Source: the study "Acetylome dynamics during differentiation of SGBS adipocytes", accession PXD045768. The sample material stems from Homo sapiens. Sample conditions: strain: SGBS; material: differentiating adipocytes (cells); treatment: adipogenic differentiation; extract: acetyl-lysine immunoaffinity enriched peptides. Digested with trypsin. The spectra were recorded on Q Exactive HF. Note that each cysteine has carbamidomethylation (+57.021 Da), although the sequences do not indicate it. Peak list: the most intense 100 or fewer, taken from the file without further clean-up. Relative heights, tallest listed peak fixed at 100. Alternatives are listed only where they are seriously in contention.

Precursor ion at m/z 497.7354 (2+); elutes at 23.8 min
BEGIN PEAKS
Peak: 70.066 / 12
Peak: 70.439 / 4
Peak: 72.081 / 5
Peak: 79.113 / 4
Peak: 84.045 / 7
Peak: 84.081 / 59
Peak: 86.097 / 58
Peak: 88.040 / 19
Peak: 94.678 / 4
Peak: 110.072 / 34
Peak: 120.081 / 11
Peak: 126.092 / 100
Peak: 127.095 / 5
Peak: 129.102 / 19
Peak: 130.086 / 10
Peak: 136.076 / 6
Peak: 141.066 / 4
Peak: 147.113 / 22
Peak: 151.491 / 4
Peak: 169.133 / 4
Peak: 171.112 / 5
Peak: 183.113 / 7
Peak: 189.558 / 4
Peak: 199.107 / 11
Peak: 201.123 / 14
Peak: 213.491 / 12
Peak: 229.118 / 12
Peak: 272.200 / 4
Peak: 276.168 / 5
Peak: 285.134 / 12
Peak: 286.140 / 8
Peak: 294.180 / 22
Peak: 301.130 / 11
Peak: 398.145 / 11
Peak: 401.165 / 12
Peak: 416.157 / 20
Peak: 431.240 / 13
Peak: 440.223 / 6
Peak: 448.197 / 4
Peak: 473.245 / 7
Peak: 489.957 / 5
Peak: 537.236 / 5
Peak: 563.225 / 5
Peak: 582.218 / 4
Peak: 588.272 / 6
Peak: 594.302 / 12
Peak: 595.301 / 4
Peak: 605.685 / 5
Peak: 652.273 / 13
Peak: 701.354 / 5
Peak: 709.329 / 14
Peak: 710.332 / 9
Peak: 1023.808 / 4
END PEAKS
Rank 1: DK[Acetyl]DYHFK (secure)
Precursor error: +0.7 ppm
Bond coverage: 6 of 6
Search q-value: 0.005
Protein: Nucleophosmin (NPM1, P06748)
Protein positions: 26-32
Taxon: Homo sapiens
Cleavage: one end was not made by the enzyme
Annotated peaks: 84.08 is K-NH3 immonium, 88.04 is a_1, 110.07 is H immonium, 120.08 is F immonium, 126.09 is K(ac)-NH3 immonium, 127.10 is K(ac)-NH3 immonium iso1, 129.10 is y_1-H2O, 130.09 is y_1-NH3, 136.08 is Y immonium, 147.11 is y_1, 276.17 is y_2-H2O, 294.18 is y_2, 401.17 is b_3, 416.16 is int DYH, 431.24 is y_3, 440.22 is y_6^2, 448.20 is int YHF, 563.23 is int DYHF, 594.30 is y_4, 595.30 is y_4 iso1, 709.33 is y_5, 710.33 is y_5 iso1